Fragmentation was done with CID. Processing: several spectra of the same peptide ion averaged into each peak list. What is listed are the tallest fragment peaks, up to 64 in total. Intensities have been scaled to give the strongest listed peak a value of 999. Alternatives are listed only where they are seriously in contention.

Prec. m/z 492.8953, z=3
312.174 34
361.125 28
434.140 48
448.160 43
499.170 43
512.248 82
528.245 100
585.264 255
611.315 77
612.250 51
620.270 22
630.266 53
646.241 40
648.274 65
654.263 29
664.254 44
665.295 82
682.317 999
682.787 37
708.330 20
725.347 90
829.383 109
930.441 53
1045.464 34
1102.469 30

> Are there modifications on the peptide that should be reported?
Negative.

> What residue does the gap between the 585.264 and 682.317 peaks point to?
A gap of 97.053 fits proline (P), residue mass 97.053.

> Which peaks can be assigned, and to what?
y2	312.174
y4	528.245
y5	585.264
y6	682.317
y7	829.383
y9	1045.464
y10	1102.469
b7	648.274
y6-NH3	665.295
b7-H2O	630.266
SGDT internal	361.125

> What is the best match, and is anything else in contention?
1. LSSSGDTFPGSEHR	secure, 99%

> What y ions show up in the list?
y2, y4, y5, y6, y7, y9 and y10.